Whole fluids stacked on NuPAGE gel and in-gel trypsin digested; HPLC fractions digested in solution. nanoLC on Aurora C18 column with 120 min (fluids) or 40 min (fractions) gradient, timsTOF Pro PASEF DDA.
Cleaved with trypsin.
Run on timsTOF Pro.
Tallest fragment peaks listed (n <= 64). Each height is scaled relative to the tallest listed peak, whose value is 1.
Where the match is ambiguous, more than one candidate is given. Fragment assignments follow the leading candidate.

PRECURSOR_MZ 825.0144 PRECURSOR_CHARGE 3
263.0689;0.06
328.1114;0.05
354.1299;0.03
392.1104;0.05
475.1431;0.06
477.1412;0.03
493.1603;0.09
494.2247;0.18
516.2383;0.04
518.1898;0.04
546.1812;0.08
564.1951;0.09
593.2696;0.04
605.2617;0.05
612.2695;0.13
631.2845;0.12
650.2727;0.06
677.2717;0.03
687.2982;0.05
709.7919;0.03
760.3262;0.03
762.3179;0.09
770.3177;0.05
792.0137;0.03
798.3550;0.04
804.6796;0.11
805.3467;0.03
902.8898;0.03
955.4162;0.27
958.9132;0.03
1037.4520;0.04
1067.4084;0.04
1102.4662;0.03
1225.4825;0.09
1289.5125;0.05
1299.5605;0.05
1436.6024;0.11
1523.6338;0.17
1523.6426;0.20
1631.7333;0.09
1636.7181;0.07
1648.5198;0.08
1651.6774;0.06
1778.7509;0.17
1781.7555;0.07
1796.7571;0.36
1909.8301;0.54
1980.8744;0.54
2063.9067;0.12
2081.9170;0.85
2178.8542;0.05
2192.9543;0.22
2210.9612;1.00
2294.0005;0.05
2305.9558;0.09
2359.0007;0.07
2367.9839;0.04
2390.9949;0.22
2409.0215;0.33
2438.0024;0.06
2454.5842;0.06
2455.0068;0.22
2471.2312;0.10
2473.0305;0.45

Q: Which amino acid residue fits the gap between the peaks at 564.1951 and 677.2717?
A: Here the gap is 113.0766, a match for leucine or isoleucine (L/I) with its residue mass of 113.0841.

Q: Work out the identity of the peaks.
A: y4 at 494.22 | y5 +H at 631.28 | y8 +FC(+57.02)V at 1037.45 | y10 +DF at 1299.56 | y10++ at 650.27 | y12 +SH at 1523.64 | y12++ at 762.32 | y13 +L at 1636.72 | y14 +C(+57.02) at 1796.76 | y15 +L at 1909.83 | y15++ at 955.42 | y16 +A at 1980.87 | y17 +T at 2081.92 | y18 +E at 2210.96 | b2 +DM(+15.99) at 263.07 | b3 +E at 392.11 | b4 +T at 493.16 | b5 +A at 564.20 | b6 +L at 677.27 | b11 at 1289.51 | y14-H2O at 1778.75 | y17-H2O at 2063.91 | y18-H2O at 2192.95 | y19-CH4SO at 2294.00 | b3-CH4SO at 328.11 | b4-H2O at 475.14 | b5-H2O at 546.18 | b12-H2O++ at 709.79 | prec at 2473.03

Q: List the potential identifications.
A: DM(+15.99)ETALC(+57.02)LSHDFFC(+57.02)VHSEMK
Confidence: 99%
Alternative assignments: -